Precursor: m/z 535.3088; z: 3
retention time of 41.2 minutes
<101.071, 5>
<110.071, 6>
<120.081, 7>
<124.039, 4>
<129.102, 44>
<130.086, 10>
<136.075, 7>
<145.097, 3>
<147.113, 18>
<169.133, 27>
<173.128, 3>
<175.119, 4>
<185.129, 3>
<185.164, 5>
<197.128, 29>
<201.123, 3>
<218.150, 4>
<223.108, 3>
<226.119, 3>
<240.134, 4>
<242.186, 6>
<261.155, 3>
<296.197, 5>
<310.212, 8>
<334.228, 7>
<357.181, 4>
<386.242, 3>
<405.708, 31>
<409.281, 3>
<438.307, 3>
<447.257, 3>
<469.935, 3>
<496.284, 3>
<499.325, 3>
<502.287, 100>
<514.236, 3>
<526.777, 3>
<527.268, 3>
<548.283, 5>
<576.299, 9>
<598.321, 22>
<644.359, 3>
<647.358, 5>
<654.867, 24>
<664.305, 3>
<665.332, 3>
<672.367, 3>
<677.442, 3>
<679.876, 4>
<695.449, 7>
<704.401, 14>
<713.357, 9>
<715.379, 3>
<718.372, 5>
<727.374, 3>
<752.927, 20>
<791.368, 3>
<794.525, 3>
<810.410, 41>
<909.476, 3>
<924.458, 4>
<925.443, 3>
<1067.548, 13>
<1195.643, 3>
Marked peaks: y1 +K (147.113), y2 +A (218.150), y4 +QT (447.257), y5 +E (576.299), y6 +H (713.357), y6++ (357.181), y7 +P (810.410), y7++ (405.708), y8 +V (909.476), y10 +GT (1067.548), y11 +K (1195.643), y11++ (598.321), y12++ +L (654.867), y13++ +V (704.401), y13+++ (469.935), y14++ +P (752.927), y14+++ (502.287), b2 +VP (197.128), b3 +V (296.197), b4 +L (409.281), b7 +KGT (695.449), y1-H2O (129.102), y1-NH3 (130.086), y2-NH3 (201.123), a2 (169.133), internal LK (242.186), internal PVL (310.212), internal KGTV (386.242), internal PVLK (438.307), internal PHEQTA (664.305), immonium Q (101.071), immonium H (110.071)
Leading candidate: VPVLKGTVPHEQTAK
Assignment confidence: 0.99
Lower-ranked matches: none found
Mods: none
Formula: C72H122N20O21
Monoisotopic mass: 1602.9093 Da
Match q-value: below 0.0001
From protein: Small ribosomal subunit protein uS5 (rpsE, A0A3E4IQI7)
Residues: 79-93
Taxon: Bacteroides intestinalis
Order not fixed by the main ion series: G6-T7, Q12-T13

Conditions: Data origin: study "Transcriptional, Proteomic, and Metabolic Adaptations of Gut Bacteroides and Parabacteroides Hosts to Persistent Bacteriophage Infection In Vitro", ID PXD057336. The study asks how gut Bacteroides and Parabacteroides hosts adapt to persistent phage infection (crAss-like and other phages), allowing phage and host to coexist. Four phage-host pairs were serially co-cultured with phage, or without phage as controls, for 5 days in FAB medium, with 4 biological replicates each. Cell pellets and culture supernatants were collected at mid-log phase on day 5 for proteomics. Digestion was done with trypsin. Tandem mass spectra were obtained on Orbitrap Exploris 480 by means of HCD fragmentation.